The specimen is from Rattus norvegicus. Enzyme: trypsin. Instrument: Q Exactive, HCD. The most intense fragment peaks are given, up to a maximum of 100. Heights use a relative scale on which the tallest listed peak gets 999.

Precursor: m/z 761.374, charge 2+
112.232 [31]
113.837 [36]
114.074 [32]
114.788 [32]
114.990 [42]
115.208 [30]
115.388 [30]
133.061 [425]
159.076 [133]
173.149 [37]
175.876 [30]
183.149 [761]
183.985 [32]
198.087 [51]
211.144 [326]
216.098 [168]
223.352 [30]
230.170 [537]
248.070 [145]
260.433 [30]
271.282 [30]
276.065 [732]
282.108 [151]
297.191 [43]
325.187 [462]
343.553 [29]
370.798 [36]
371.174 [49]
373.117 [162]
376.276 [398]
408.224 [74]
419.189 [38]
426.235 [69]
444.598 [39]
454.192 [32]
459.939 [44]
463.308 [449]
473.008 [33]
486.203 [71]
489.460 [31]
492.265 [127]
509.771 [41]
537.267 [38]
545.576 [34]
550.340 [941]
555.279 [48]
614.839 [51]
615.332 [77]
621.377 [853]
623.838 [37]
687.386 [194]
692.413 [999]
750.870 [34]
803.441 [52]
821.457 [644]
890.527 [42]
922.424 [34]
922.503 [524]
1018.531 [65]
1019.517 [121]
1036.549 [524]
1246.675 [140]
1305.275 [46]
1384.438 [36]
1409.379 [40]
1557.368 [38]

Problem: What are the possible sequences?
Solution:
1. DC[Carbamidomethyl]PLNTEAASSK[TMT6plex], 99%

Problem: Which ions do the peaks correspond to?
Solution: {"159.076": "internal AS", "183.149": "internal PL-28", "198.087": "internal NT-18", "211.144": "internal PL", "216.098": "internal NT", "230.170": "cleaved tag", "248.070": "a(2)", "276.065": "b(2)", "325.187": "internal PLN", "371.174": "internal C[Carbamidomethyl]PL", "373.117": "b(3)", "376.276": "y(1)", "426.235": "internal PLNT", "463.308": "y(2)", "486.203": "b(4)", "509.771": "y(8)-18^2", "550.340": "y(3)", "555.279": "internal PLNTE", "614.839": "y(10)-18^2", "615.332": "y(10)-17^2", "621.377": "y(4)", "692.413": "y(5)", "803.441": "y(6)-18", "821.457": "y(6)", "922.503": "y(7)", "1018.531": "y(8)-18", "1019.517": "y(8)-17", "1036.549": "y(8)", "1246.675": "y(10)"}

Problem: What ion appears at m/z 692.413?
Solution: m/z 692.413 = y(5); the last 5 residues (AASSK), charge 1+.

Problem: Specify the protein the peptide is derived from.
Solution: AP-1 complex subunit beta-1 (Ap1b1, P52303), residues 868 to 879.